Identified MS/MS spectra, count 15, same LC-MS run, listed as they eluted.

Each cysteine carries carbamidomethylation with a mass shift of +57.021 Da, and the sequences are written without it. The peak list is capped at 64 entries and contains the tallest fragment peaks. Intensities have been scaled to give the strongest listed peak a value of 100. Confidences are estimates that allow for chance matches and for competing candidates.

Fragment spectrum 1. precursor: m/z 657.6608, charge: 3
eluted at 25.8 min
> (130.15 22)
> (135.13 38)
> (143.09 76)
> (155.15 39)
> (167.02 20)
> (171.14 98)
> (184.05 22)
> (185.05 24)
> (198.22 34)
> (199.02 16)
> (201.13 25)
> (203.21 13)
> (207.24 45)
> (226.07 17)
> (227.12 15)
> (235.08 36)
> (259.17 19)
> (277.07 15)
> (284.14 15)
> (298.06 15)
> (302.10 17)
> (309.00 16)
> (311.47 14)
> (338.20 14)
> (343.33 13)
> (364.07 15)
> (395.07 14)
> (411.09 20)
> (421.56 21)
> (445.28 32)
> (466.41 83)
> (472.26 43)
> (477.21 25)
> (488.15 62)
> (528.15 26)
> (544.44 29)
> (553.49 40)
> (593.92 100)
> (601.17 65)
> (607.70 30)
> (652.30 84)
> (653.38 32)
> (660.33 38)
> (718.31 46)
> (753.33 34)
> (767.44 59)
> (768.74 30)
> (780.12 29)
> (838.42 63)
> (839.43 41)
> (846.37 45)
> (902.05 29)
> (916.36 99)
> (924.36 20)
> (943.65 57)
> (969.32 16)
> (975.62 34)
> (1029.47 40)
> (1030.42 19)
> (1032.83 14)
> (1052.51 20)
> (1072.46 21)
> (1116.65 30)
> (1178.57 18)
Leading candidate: GIINTRDEPHADADKYR
Posterior probability: 0.99
Modifications: none
Mass error: -0.0 ppm
Cleavages seen: 9 of 16
Order not shown by the fragments: G1-I2, N4-E8, A13-D14, Y16-R17
Ion assignments: 143.09 -> a2, 171.14 -> b2, 284.14 -> b3, 338.20 -> y2, 466.41 -> y3, 488.15 -> y8++, 601.17 -> y15+++ or y10++, 652.30 -> y5, 653.38 -> y5 13C, 660.33 -> b12++, 753.33 -> b14++, 767.44 -> y6, 838.42 -> y7, 839.43 -> y7 13C, 975.62 -> y8, 1072.46 -> y9

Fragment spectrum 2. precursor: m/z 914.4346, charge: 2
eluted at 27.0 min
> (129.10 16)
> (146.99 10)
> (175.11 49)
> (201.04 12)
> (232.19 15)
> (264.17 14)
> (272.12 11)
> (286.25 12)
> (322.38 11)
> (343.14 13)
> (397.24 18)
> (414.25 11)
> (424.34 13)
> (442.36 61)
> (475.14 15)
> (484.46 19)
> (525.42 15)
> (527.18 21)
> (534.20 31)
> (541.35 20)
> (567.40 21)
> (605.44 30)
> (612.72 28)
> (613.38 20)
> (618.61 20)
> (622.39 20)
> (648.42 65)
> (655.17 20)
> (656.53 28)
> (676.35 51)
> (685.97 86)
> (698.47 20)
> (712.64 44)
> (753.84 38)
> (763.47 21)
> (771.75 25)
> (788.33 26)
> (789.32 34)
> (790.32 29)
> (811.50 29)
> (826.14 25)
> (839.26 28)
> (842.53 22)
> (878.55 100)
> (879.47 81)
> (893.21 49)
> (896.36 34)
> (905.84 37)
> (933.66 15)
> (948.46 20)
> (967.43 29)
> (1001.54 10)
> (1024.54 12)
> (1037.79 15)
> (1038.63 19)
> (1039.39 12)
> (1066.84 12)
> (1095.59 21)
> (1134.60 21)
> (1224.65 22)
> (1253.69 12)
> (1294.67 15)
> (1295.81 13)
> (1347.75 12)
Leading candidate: ERGVPHYQGAEAQTSTP
Posterior probability: 0.99
Modifications: none
Mass error: -0.1 ppm
Cleavages seen: 10 of 16
Order not shown by the fragments: E1-R2, P5-H6, A12-Q13, T14-P17
Ion assignments: 286.25 -> b2, 343.14 -> b3, 414.25 -> a4, 424.34 -> b4-H2O, 442.36 -> b4, 484.46 -> b8++, 648.42 -> b12++ or a6, 676.35 -> b6, 712.64 -> b13++, 811.50 -> a7, 839.26 -> b7, 905.84 -> parent-H2O++, 967.43 -> b8, 1024.54 -> b9, 1095.59 -> b10, 1134.60 -> y11-H2O, 1224.65 -> b11

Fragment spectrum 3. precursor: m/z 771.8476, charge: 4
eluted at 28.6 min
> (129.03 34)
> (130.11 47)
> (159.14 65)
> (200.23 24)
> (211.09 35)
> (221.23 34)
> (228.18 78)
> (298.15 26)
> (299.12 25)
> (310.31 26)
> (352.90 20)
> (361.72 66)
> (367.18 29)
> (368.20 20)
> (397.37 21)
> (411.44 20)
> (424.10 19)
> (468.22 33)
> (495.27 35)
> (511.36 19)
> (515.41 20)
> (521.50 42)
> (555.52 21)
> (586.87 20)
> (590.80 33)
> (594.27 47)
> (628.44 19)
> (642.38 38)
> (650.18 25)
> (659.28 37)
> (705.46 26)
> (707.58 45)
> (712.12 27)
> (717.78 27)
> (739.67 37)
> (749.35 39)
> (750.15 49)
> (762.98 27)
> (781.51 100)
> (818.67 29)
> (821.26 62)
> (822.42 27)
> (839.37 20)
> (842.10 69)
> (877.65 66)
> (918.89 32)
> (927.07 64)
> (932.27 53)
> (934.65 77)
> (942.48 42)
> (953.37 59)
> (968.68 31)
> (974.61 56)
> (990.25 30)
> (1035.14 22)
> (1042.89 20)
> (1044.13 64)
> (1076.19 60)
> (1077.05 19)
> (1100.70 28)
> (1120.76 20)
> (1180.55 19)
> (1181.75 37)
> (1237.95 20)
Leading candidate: VQATGHQVIWQCDPM(+15.99)HGNTHESSTGYK
Posterior probability: 0.99
Modifications: oxidation on M15
Mass error: -0.0 ppm
Cleavages seen: 14 of 26
Order not shown by the fragments: V1-Q2, A3-H6, C12-D13, P14-H16, G17-E21, Y26-K27
Ion assignments: 159.14 -> immonium W, 200.23 -> a2, 228.18 -> b2, 298.15 -> b6++, 310.31 -> y2, 361.72 -> b7++, 367.18 -> y3, 411.44 -> b8++, 468.22 -> y4, 521.50 -> y14+++, 555.52 -> y5, 594.27 -> b6, 642.38 -> y6, 717.78 -> y18+++, 781.51 -> y14++, 821.26 -> b8, 822.42 -> b8 13C, 918.89 -> y16++, 934.65 -> b9, 953.37 -> y25+++ or b16++, 1076.19 -> y18++, 1120.76 -> b10, 1180.55 -> y11

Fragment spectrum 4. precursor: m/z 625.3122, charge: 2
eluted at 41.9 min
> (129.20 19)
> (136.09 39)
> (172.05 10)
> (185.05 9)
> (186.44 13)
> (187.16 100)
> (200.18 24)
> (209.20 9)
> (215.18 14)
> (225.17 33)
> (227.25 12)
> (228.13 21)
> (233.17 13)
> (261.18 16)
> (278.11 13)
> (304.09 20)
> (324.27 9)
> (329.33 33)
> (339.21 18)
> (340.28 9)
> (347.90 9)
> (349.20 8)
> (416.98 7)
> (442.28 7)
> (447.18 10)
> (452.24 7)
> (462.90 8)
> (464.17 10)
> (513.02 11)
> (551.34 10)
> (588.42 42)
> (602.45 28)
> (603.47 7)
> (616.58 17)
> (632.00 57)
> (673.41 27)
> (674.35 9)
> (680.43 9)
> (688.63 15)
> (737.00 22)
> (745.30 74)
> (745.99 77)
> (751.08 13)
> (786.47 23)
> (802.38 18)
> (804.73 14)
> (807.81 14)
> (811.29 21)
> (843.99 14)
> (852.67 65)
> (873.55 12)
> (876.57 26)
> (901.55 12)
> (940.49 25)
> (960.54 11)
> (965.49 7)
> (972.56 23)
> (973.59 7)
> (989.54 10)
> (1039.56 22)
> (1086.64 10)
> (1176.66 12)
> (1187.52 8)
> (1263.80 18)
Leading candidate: YNADLAGQIER
Posterior probability: 0.99
Modifications: none
Mass error: -0.0 ppm
Cleavages seen: 7 of 10
Order not shown by the fragments: G7-I9, E10-R11
Ion assignments: 261.18 -> b2-NH3, 278.11 -> b2, 304.09 -> y2, 349.20 -> b3, 442.28 -> y8-H2O++, 447.18 -> b4-NH3, 464.17 -> b4, 602.45 -> y5, 603.47 -> y5 13C, 616.58 -> parent-H2O++, 673.41 -> y6, 674.35 -> y6 13C, 786.47 -> y7, 901.55 -> y8, 972.56 -> y9, 973.59 -> y9 13C, 1086.64 -> y10

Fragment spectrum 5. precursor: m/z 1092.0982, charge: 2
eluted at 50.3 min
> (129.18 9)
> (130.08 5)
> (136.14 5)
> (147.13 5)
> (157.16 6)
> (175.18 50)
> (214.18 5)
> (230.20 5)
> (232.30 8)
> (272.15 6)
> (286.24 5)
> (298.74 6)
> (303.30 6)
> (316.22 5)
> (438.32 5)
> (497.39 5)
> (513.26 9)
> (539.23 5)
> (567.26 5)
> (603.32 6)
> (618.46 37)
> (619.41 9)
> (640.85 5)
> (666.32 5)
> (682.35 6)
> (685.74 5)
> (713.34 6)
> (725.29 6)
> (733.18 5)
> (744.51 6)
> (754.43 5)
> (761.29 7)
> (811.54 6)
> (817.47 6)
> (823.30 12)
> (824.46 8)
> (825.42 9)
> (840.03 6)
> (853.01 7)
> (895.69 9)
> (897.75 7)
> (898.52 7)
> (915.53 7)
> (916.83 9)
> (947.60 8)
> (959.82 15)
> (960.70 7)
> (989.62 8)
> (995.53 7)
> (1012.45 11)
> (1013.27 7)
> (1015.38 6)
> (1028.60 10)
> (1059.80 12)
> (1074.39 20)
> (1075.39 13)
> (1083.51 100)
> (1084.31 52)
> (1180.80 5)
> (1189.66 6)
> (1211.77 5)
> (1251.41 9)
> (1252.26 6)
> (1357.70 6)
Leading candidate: RGVAEAVLVVGVVSNDSNNKR
Posterior probability: 0.90
Modifications: none
Mass error: +0.0 ppm
Cleavages seen: 7 of 20
Order not shown by the fragments: R1-G2, V3-E5, A6-V9, G11-D16, S17-N19
Ion assignments: 129.18 -> a1, 157.16 -> y1-H2O, 175.18 -> y1, 214.18 -> b2, 286.24 -> y2-NH3, 303.30 -> y2, 513.26 -> b5, 618.46 -> y5, 619.41 -> y5 13C, 666.32 -> b7-NH3, 895.69 -> b9, 1083.51 -> parent-H2O++, 1189.66 -> y11

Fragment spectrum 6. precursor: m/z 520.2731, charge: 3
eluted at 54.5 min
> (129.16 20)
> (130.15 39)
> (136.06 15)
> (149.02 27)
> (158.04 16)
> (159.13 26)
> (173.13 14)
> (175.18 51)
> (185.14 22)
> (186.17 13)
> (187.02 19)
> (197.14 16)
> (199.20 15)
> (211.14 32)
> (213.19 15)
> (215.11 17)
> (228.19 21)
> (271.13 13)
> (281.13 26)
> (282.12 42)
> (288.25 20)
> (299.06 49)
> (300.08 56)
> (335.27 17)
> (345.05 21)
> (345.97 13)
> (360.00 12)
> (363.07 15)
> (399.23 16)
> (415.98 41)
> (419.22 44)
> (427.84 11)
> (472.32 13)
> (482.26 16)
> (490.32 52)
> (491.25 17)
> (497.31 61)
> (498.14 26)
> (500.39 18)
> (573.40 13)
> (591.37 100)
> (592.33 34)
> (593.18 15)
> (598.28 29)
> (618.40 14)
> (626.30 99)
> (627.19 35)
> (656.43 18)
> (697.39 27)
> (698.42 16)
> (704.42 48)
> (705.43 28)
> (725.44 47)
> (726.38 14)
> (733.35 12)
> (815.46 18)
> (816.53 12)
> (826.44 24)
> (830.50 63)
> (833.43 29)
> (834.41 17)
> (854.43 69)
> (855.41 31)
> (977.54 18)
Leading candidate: ARPGDEVEITAMIR selected as M+1
Posterior probability: 0.90
Modifications: none
Cleavages seen: 10 of 13
Order not shown by the fragments: A1-R2, P3-D5
Ion assignments: 175.18 -> y1, 211.14 -> b2-NH3, 228.19 -> b2, 288.25 -> y2, 419.22 -> y3, 427.84 -> b8++, 472.32 -> y4-H2O, 490.32 -> y4, 491.25 -> y4 13C, 497.31 -> b5, 498.14 -> b5 13C, 573.40 -> y5-H2O, 591.37 -> y5, 592.33 -> y5 13C, 598.28 -> a6, 626.30 -> b6, 627.19 -> b6 13C, 704.42 -> y6, 705.43 -> y6 13C, 725.44 -> b7, 726.38 -> b7 13C, 833.43 -> y7, 834.41 -> y7 13C, 854.43 -> b8, 855.41 -> b8 13C

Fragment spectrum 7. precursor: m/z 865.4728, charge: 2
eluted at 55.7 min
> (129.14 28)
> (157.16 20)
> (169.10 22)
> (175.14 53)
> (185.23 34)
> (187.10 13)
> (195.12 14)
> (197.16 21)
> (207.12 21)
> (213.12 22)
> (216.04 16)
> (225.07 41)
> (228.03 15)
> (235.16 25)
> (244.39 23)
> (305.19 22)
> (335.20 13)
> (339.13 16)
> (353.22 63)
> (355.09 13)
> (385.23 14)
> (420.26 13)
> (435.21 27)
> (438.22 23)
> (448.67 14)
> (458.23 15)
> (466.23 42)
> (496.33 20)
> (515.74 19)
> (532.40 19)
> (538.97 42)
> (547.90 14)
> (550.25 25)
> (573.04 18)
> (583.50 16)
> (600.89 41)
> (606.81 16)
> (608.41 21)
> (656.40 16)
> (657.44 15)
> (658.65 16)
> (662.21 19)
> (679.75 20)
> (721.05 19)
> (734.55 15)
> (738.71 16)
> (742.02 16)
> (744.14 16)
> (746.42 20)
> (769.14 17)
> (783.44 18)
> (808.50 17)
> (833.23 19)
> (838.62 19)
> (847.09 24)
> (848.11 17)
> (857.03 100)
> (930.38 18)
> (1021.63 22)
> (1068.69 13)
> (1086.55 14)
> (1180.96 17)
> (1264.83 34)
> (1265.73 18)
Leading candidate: HSQIPVIADIHFQPK
Posterior probability: 0.99
Modifications: none
Mass error: -0.1 ppm
Cleavages seen: 6 of 14
Order not shown by the fragments: H1-S2, P5-V6, I7-I10, H11-Q13, P14-K15
Ion assignments: 129.14 -> y1-H2O, 197.16 -> a2, 207.12 -> b2-H2O, 225.07 -> b2, 244.39 -> y2, 335.20 -> b3-H2O, 353.22 -> b3, 438.22 -> a4, 466.23 -> b4, 656.40 -> y5, 662.21 -> b6, 1068.69 -> y9, 1264.83 -> y11, 1265.73 -> y11 13C

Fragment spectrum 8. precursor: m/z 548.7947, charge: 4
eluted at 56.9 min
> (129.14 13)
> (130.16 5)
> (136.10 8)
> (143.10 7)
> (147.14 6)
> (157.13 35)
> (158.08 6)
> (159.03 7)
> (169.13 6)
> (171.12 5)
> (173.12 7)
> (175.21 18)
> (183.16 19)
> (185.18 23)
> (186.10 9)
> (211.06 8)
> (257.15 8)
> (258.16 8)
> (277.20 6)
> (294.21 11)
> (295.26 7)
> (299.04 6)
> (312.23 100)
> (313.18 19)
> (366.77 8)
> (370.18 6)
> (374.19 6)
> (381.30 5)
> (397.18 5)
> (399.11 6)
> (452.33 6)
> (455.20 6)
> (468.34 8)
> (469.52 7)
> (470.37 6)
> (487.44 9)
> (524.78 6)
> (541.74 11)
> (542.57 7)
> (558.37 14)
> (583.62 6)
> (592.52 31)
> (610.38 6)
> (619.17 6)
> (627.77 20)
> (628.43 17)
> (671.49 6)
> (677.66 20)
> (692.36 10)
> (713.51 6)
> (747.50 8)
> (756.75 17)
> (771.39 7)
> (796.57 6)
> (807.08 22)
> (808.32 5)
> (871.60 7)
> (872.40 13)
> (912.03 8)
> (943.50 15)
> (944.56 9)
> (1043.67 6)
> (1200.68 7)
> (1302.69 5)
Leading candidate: ALGQPLTSAVATFSRPAPDHR
Posterior probability: 0.99
Modifications: none
Mass error: -0.0 ppm
Cleavages seen: 12 of 20
Order not shown by the fragments: A1-L2, G3-Q4, P5-L6, S8-A9, S14-R15, P16-D19
Ion assignments: 157.13 -> a2 or y1-H2O, 175.21 -> y1, 185.18 -> b2, 294.21 -> y2-H2O, 312.23 -> y2, 370.18 -> b4, 468.34 -> y8++, 541.74 -> y9++, 592.52 -> y10++, 627.77 -> y11++, 677.66 -> y12++, 692.36 -> y6, 747.50 -> y14-H2O++, 756.75 -> y14++, 807.08 -> y15++, 912.03 -> y17++

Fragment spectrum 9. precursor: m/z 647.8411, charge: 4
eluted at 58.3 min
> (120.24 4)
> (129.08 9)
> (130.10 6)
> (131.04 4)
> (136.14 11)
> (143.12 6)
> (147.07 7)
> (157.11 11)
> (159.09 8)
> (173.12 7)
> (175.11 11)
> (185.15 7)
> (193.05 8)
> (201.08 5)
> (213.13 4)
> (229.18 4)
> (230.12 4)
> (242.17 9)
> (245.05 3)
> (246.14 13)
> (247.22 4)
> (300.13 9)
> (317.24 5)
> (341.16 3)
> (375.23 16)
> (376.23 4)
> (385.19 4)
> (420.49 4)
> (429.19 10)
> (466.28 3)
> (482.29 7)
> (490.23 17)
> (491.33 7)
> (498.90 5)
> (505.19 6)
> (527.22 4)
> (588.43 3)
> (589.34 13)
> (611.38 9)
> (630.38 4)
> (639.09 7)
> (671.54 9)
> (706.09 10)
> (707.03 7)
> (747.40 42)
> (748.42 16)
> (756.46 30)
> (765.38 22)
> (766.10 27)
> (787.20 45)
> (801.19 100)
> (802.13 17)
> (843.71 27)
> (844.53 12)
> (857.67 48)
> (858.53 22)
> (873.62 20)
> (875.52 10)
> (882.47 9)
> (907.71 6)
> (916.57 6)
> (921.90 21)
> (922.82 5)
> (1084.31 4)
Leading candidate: RILVEFDGRPSASTALQTGVDEAR
Posterior probability: 0.99
Modifications: none
Mass error: -0.1 ppm
Cleavages seen: 13 of 23
Order not shown by the fragments: R1-V4, F6-D7, G8-A12, S13-T14, T18-G19
Ion assignments: 120.24 -> immonium F, 129.08 -> a1, 157.11 -> y1-H2O, 175.11 -> y1, 229.18 -> y2-NH3, 242.17 -> a2 or b4++, 246.14 -> y2, 375.23 -> y3, 376.23 -> y3 13C, 482.29 -> b4, 490.23 -> y4, 491.33 -> y4 13C, 589.34 -> y5, 611.38 -> b5, 671.54 -> b12++, 706.09 -> b13-H2O++, 747.40 -> y7, 748.42 -> y7 13C, 756.46 -> b14-H2O++, 765.38 -> b14++, 801.19 -> b15++, 857.67 -> b16++, 873.62 -> b7, 875.52 -> y8, 921.90 -> b17++

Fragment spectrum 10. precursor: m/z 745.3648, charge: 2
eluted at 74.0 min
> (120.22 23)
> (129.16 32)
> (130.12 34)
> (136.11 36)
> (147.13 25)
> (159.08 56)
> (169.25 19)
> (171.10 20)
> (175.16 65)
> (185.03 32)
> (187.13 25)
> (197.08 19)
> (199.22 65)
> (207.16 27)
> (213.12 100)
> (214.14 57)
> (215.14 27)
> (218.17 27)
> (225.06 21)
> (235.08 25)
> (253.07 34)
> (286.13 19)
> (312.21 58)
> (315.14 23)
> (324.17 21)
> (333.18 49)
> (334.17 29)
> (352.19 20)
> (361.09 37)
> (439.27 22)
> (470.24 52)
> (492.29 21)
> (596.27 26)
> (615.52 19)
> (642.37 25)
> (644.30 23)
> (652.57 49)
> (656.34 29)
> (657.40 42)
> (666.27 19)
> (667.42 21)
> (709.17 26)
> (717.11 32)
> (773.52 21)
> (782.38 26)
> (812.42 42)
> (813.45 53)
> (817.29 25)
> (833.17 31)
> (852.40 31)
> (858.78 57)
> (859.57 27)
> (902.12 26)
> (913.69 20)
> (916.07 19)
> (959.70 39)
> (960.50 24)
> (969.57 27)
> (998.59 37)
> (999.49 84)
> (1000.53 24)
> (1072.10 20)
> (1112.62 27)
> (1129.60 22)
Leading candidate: GSSFLWGVWHDAK
Posterior probability: 0.99
Modifications: none
Mass error: +0.0 ppm
Cleavages seen: 8 of 12
Order not shown by the fragments: S2-L5, G7-V8
Ion assignments: 120.22 -> immonium F, 129.16 -> y1-H2O, 147.13 -> y1, 159.08 -> immonium W, 218.17 -> y2, 315.14 -> y3-H2O, 333.18 -> y3, 361.09 -> b4-H2O, 470.24 -> y4, 492.29 -> b5, 656.34 -> y5, 717.11 -> y12++, 812.42 -> y7, 998.59 -> y8

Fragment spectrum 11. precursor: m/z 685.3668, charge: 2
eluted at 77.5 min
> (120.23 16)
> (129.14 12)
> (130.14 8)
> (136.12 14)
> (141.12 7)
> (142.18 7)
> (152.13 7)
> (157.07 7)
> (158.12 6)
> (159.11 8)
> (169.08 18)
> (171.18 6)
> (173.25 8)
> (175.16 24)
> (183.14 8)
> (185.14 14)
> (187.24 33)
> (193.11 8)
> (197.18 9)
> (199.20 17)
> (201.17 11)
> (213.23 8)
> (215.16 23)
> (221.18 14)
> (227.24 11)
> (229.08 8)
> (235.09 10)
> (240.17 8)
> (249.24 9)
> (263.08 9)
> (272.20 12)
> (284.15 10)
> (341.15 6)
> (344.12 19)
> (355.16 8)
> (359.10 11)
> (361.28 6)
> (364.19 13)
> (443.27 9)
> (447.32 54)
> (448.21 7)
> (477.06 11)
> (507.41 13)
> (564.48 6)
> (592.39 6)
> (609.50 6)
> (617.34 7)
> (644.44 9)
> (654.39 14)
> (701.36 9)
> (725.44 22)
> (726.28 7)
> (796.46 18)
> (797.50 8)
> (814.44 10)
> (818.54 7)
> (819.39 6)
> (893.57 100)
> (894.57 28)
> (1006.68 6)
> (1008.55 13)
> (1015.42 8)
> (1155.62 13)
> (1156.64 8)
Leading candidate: LTFDPAAFGFKR
Posterior probability: 0.99
Modifications: none
Mass error: +0.0 ppm
Cleavages seen: 8 of 11
Order not shown by the fragments: L1-T2, G9-K11
Ion assignments: 120.23 -> immonium F, 157.07 -> y1-H2O, 175.16 -> y1, 187.24 -> a2, 197.18 -> b2-H2O, 215.16 -> b2, 344.12 -> b3-H2O, 447.32 -> y8++, 507.41 -> y4, 617.34 -> a6, 654.39 -> y5, 725.44 -> y6, 726.28 -> y6 13C, 796.46 -> y7, 797.50 -> y7 13C, 893.57 -> y8, 894.57 -> y8 13C, 1008.55 -> y9, 1155.62 -> y10, 1156.64 -> y10 13C

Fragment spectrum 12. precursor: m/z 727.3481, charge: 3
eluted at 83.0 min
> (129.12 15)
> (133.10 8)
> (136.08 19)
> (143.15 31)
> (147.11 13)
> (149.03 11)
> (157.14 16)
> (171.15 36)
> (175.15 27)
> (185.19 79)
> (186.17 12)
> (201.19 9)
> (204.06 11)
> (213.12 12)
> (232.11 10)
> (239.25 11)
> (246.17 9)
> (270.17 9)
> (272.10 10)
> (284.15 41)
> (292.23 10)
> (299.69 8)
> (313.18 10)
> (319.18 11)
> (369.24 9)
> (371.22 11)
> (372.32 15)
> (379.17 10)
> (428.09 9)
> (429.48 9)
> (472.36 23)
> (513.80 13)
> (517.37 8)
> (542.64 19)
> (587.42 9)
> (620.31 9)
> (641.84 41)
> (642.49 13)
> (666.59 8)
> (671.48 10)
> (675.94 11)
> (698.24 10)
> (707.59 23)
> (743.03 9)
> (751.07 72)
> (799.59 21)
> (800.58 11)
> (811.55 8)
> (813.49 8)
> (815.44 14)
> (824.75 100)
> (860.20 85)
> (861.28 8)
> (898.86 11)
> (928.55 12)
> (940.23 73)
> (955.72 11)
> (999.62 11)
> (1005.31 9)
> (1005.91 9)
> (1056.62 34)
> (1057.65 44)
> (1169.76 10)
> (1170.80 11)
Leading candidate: GLMCAFSMPTPEDRDALIR
Posterior probability: 0.99
Modifications: only the fixed ones
Mass error: +0.0 ppm
Cleavages seen: 12 of 18
Order not shown by the fragments: G1-L2, P9-D13
Ion assignments: 143.15 -> a2, 157.14 -> y1-H2O, 171.15 -> b2, 175.15 -> y1, 201.19 -> y3++, 270.17 -> y2-H2O, 284.15 -> b3-H2O, 372.32 -> y6++, 472.36 -> y4, 587.42 -> y5, 641.84 -> y11++, 707.59 -> y12++, 751.07 -> y13++, 824.75 -> y14++, 860.20 -> y15++, 940.23 -> y16++, 1005.91 -> y17++

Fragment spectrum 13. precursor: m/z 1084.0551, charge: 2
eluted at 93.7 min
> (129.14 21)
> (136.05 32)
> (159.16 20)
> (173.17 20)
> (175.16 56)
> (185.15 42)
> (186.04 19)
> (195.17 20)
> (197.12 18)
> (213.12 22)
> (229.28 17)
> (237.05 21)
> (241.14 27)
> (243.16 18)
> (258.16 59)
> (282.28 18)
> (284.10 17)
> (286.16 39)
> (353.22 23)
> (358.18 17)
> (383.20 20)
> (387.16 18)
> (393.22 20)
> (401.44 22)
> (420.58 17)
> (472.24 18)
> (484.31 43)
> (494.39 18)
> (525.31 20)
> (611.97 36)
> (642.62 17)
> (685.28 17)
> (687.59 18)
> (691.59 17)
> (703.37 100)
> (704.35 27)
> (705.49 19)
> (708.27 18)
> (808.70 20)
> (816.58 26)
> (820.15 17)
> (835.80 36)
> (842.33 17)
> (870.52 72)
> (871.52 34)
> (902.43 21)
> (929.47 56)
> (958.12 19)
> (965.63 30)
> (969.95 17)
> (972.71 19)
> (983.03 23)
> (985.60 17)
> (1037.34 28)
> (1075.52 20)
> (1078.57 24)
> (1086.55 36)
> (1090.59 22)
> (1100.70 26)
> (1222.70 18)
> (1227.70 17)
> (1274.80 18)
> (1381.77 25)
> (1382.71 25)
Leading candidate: ALATNADEPAIDDPFAAPLVR
Posterior probability: 0.90
Modifications: none
Mass error: -0.0 ppm
Cleavages seen: 8 of 20
Order not shown by the fragments: A1-L2, A3-E8, P9-I11, P14-A17, L19-V20
Ion assignments: 175.16 -> y1, 185.15 -> b2, 387.16 -> y3, 484.31 -> y4, 525.31 -> b6-NH3, 691.59 -> y13++, 870.52 -> y8, 871.52 -> y8 13C, 985.60 -> y9, 1100.70 -> y10, 1381.77 -> y13, 1382.71 -> y13 13C

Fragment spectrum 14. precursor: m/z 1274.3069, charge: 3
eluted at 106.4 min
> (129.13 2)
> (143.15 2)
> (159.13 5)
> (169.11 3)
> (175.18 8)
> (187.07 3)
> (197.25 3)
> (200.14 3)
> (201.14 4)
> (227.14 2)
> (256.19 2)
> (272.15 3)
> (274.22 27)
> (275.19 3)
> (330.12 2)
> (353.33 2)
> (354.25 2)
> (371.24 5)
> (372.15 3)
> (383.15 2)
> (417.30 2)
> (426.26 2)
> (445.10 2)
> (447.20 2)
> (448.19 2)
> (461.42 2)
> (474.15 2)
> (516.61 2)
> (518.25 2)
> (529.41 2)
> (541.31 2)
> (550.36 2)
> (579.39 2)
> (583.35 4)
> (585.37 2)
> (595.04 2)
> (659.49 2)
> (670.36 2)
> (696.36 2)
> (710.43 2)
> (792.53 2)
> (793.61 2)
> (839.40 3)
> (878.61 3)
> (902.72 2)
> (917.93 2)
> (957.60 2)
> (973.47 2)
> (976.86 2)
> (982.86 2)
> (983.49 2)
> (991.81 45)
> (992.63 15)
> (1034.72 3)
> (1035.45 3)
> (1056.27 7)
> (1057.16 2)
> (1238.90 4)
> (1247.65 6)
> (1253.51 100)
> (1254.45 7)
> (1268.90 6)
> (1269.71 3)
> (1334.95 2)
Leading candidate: GITVLGDRPPM(+15.99)VSVTNADPERIYELLEEFSSDVR
Posterior probability: 0.90
Modifications: oxidation on M11
Mass error: -0.0 ppm
Cleavages seen: 8 of 33
Order not shown by the fragments: G1-T3, V4-G6, D7-S13, V14-D18, P19-E20, R21-E27, E28-D32
Ion assignments: 143.15 -> a2, 175.18 -> y1, 256.19 -> y2-H2O, 272.15 -> b3, 274.22 -> y2, 541.31 -> b6, 670.36 -> b13++, 839.40 -> y7, 878.61 -> y14++, 991.81 -> y16++

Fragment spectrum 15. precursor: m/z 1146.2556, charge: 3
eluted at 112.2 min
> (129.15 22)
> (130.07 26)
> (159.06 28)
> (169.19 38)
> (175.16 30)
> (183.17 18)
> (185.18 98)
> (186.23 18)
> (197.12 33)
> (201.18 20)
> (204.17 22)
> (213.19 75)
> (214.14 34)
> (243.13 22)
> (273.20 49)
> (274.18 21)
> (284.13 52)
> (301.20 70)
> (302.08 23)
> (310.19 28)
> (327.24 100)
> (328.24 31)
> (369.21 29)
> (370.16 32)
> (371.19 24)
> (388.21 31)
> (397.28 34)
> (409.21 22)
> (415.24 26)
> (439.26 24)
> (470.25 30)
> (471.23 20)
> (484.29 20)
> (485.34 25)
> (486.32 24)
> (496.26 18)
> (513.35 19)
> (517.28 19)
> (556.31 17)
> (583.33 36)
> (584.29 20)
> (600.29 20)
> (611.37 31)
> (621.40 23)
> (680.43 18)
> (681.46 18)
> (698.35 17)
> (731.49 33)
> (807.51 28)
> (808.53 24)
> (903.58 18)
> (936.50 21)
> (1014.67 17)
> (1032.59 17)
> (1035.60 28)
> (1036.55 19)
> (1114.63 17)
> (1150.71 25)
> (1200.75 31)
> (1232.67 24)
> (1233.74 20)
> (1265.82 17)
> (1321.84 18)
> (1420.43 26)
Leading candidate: LVNWSPVLETAISDLEVKYEDVEGELVSFR
Posterior probability: 0.90
Modifications: none
Mass error: +0.0 ppm
Cleavages seen: 11 of 29
Order not shown by the fragments: L1-V2, P6-E20, G24-E25, L26-V27, S28-F29
Ion assignments: 159.06 -> immonium W, 175.16 -> y1, 185.18 -> a2, 213.19 -> b2, 310.19 -> b3-NH3, 327.24 -> b3, 409.21 -> y3, 485.34 -> a4, 496.26 -> b4-NH3, 513.35 -> b4, 583.33 -> b5-NH3, 600.29 -> b5, 621.40 -> y5, 680.43 -> b6-NH3, 807.51 -> y7, 936.50 -> y8, 1035.60 -> y9, 1036.55 -> y9 13C, 1150.71 -> y10

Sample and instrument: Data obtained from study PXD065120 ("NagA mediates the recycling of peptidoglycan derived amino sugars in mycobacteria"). organism=Mycolicibacterium smegmatis. The protease used was trypsin. Instrument for these spectra: Orbitrap Fusion. The fragment scans are low resolution (about ±0.5 m/z).